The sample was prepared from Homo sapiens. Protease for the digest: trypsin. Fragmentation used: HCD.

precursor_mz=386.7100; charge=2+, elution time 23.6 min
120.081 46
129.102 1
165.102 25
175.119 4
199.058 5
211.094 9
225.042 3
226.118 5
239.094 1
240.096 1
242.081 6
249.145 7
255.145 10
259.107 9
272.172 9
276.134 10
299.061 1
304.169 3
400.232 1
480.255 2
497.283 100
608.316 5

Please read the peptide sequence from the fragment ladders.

The precursor at m/z 386.7100, charge 2+, has a neutral mass of 771.405 Da.

Here is the y series, read from the C-terminus and starting from water plus a proton (19.018):
y1 175.119: +156.101 = R
y2 272.172: +97.053 = P
y3 400.232: +128.060 = Q
y4 497.283: +97.051 = P
The whole peptide (MH+) lies 275.13 above the last y ion, matching a gap that may be F + Q, or K + M(+15.99) (this step gives no order)

Partial sequence: <gap 275.13>PQPR.

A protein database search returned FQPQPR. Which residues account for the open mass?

The gap of 275.13 is FQ, calculated 275.127.
Total: 771.403 Da calculated, 771.405 Da from the precursor.

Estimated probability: 98%
Identified fragments:
ion	m/z
y4+	497.283
imm F	120.081
b2+	276.134
y2-NH3+	255.145
b2-NH3+	259.107
y2+	272.172
y4++	249.145
int. QP	226.118
y5-NH3+	608.316
y1+	175.119
y4-NH3+	480.255
y3+	400.232